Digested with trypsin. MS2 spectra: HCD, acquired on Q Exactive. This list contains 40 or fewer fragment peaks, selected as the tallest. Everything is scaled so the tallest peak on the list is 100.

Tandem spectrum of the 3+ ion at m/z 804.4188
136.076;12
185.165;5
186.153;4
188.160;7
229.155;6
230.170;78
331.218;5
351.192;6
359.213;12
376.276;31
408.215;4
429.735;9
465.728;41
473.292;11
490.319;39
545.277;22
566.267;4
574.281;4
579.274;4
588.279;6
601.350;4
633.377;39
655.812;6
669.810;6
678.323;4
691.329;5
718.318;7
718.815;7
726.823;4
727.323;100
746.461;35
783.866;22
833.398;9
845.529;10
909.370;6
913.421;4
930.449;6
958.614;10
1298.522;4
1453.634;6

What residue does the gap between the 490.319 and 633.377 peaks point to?
Gap: 143.058 | Match: glutamate (E) with methylation | Residue mass: 143.058

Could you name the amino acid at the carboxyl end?
Lysine, written K.

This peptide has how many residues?
Its length is 17 residues.

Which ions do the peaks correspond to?
136.076	Y immonium
230.170	tag ion
331.218	a1
351.192	b4++
359.213	b1
376.276	y1
408.215	b5++
465.728	b6++
473.292	y2-NH3
490.319	y2
545.277	b3
579.274	b9-H2O++
588.279	b9++
633.377	y3
669.810	b10++
718.318	b11-H2O++
718.815	b11-NH3++
727.323	b11++
746.461	y4
783.866	b12++
833.398	b13++
845.529	y5
913.421	b6-NH3
930.449	b6
958.614	y6
1453.634	b11

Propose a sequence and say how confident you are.
(tmt)-EADRNDSGTYDLVLE(me)NK(tmt), good, 90%

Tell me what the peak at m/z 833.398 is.
At m/z 833.398: b13++, corresponding to the first 13 residues (EADRNDSGTYDLV), charge 2+.